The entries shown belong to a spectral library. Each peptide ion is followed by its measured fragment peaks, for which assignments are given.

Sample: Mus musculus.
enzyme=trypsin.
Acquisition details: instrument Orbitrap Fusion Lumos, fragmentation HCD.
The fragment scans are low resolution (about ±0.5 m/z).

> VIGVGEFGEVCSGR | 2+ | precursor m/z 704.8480
126.14 44
129.13 184
130.13 51
136.04 91
147.05 67
157.10 71 y1-H2O
159.06 66
171.12 61
175.17 118 y1
183.10 45
185.22 716 a2
186.18 65
187.20 97
201.11 49
213.24 319 b2
214.17 74
215.16 51
225.14 48
242.20 47 a3
244.07 53
249.16 53
270.17 486 b3
271.16 50
285.16 44
286.08 45
313.19 45
315.18 43
319.26 60 y3
325.20 44
334.11 80
341.26 142 a4
343.16 60
422.15 108 y4
427.46 49
428.13 52
490.19 47
521.26 138 y5
541.39 48
589.49 46
591.14 53
650.30 88 y6
655.12 47
662.50 69
663.58 404
676.39 92
677.42 49
687.36 57
696.11 49
707.32 430 y7
708.33 125 y7 isotope
762.47 46
854.39 482 y8
855.40 163 y8 isotope
900.08 74
983.42 137 y9
984.47 46 y9 isotope
1022.60 44
1040.45 999 y10
1041.44 409 y10 isotope
1139.54 102 y11
1140.53 57 y11 isotope
1196.56 758 y12
1197.51 322 y12 isotope
1198.45 49
Estimated confidence: 99%

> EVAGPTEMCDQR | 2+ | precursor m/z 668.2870
129.12 481
130.11 312
136.12 190
147.15 428
173.17 260
175.15 300 y1
183.16 222
187.17 464
201.14 768 a2
209.15 184
223.20 430
229.15 204 b2
251.18 313
258.18 226
303.20 495 y2
340.16 291
347.20 246
349.26 195
359.14 238
409.26 224
426.21 223 a5
438.32 235
454.15 184 b5
490.33 355 y8++
498.43 201
521.31 232 y4
525.28 308
526.31 186
545.51 246
551.35 190
558.57 249
560.44 238
564.53 212
579.28 181
581.50 193
600.46 203
603.34 356
610.49 253
625.34 222
632.40 183
635.26 189 y5-NH3
636.38 253
646.49 270
650.45 384
652.33 329 y5
659.56 721 parent-H2O++
733.31 269
740.36 201
781.24 346 y6
789.04 619
802.42 302
803.42 187
811.39 322
837.64 999
864.42 259
882.40 456 y7
971.48 246
979.43 339 y8
1036.46 287 y9
1060.47 189
1085.55 226
1107.50 291 y10
1108.44 188 y10 isotope
1189.54 268 y11-NH3
Estimated confidence: 99%